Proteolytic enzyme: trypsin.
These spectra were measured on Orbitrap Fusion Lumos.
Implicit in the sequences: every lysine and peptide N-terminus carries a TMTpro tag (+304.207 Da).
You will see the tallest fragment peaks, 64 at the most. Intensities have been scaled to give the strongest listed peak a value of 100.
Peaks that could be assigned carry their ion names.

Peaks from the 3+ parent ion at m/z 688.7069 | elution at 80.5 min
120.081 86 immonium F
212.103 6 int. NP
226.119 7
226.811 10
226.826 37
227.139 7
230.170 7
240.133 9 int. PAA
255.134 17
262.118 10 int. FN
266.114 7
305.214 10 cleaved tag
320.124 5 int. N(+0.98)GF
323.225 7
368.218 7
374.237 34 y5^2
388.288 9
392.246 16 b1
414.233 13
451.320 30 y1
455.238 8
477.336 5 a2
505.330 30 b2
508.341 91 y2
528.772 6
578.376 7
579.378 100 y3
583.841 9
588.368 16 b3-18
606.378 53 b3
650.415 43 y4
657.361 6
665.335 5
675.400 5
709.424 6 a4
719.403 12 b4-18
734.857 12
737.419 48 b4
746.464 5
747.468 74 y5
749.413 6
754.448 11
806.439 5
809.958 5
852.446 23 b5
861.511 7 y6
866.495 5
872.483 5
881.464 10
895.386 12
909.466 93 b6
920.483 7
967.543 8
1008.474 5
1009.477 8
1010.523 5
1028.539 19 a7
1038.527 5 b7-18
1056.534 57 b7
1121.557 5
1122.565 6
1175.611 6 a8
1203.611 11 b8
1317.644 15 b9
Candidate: SITMN(+0.98)GFFNPAAGK
Confidence: 99%
Could also be: -
Modified residues: deamidation on N5 | Theoretical neutral mass: 2063.1007 Da | Matched intensity: 76% | Bonds covered: 13 of 13 | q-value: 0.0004 | Protein: Penicillin-binding protein 1B (mrcB, Q6MI27) | Location: 674-687 | Taxon: Bdellovibrio bacteriovorus